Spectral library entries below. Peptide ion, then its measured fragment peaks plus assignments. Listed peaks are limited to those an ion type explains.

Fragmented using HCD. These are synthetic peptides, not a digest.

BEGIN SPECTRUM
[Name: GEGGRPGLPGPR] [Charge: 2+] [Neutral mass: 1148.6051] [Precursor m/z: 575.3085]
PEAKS
112.09/57 (Imm-R-NH3),
115.05/32 (GG internal),
155.08/60 (PG internal),
158.09/49 (y1-NH3),
159.08/142 (a2),
175.12/164 (y1),
187.07/128 (b2),
244.09/33 (b3),
255.15/196 (y2-NH3),
268.16/33 (PGL internal),
271.15/39 (GGR internal),
272.17/34 (y2),
312.17/70 (y3-NH3),
347.20/147 (y7++),
409.22/317 (y4-NH3),
416.74/46 (y8-NH3++),
426.24/329 (y4),
429.22/72 (a5),
440.18/46 (b5-NH3),
457.21/244 (b5),
482.28/592 (y10++),
539.33/49 (y5),
566.30/74 (precursor-H2O++),
566.80/157 (precursor-NH3++),
596.35/66 (y6),
611.29/50 (b7),
676.38/31 (y7-NH3),
693.40/999 (y7),
696.38/260 (a8),
707.34/34 (b8-NH3),
724.37/343 (b8),
832.47/34 (y8-NH3),
850.45/50 (a10),
878.45/195 (b10),
889.50/51 (y9-NH3),
946.52/170 (y10-NH3)
END SPECTRUM
Probability: 99%

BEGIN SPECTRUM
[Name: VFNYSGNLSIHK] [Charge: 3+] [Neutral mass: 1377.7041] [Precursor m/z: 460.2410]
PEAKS
110.07/58 (Imm-H),
120.08/919 (Imm-F),
129.10/48 (y1-H2O),
130.09/54 (y1-NH3),
136.08/223 (Imm-Y),
147.11/136 (y1),
219.15/999 (a2),
234.12/51 (FN-CO internal),
247.14/274 (b2),
250.12/710 (NY-CO internal),
262.12/372 (FN internal),
266.16/89 (y2-H2O),
278.11/238 (NY internal),
284.17/284 (y2),
338.18/35 (SIH internal),
361.19/85 (b3),
365.14/42 (NYS internal),
384.72/54 (y7++),
397.25/76 (y3),
425.18/61 (FNY internal),
428.24/140 (y8++),
484.29/316 (y4),
500.76/37 (y9-H2O++),
501.26/45 (y9-NH3++),
509.77/247 (y9++),
557.79/62 (y10-H2O++),
558.28/155 (y10-NH3++),
566.79/309 (y10++),
597.37/128 (y5),
631.81/124 (y11-NH3++),
640.32/250 (y11++),
711.42/72 (y6),
751.41/38 (y7-NH3),
768.43/341 (y7),
837.46/46 (y8-H2O),
838.45/65 (y8-NH3),
855.47/698 (y8),
1018.53/151 (y9)
END SPECTRUM
Probability: 99%